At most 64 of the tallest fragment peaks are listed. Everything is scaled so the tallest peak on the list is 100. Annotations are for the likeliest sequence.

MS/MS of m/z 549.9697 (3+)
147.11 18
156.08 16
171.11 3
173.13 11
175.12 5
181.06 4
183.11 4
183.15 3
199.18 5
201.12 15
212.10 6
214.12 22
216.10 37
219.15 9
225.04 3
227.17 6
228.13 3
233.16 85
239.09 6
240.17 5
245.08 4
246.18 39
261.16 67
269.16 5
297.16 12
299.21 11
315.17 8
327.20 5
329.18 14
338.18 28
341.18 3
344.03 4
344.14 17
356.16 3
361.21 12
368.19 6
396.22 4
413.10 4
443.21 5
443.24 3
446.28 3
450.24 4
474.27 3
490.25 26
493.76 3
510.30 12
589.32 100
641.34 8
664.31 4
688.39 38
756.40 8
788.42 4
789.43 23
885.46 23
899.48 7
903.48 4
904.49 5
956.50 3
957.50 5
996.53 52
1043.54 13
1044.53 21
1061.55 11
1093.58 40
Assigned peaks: 147.11 is y1; 171.11 is int(GL); 173.13 is int(LS-28); 183.11 is int(LS-18); 201.12 is int(LS); 214.12 is int(VGG); 216.10 is int(NT); 228.13 is int(GGL); 233.16 is a2; 245.08 is int(ED); 246.18 is y2; 261.16 is b2; 297.16 is int(NTV-18); 315.17 is int(NTV); 327.20 is int(VGGL); 329.18 is int(GLSA); 344.14 is int(VED); 361.21 is y3; 443.21 is int(VVED); 443.24 is y8-18^2; 446.28 is a5; 474.27 is b5; 490.25 is y4; 589.32 is y5; 688.39 is y6; 789.43 is y7; 885.46 is y8-18; 903.48 is y8; 956.50 is y9-18; 1043.54 is y10-18; 1044.53 is y10-17; 1061.55 is y10
Rank 1: IFVGGLSANTVVEDVK
Estimated confidence: high
Monoisotopic mass: 1646.8879 Da | Precursor mass error: -0.4 ppm | Share of listed intensity explained: 69% | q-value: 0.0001 | Observed mass: 1646.887 Da

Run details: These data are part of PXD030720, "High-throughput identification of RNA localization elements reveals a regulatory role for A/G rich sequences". This sample is of Mus musculus origin. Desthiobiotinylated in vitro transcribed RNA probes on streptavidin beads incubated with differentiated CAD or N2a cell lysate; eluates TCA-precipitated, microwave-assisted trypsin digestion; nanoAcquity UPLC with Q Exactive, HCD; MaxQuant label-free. Conditions of this sample: material: RNA pull-down eluate from differentiated neuronal cell lysate; extract: desthiobiotinylated RNA affinity purification. Proteins were proteolysed with trypsin. The instrument used was Q Exactive HF. Charge deconvolution was applied to those fragments whose charge was readable.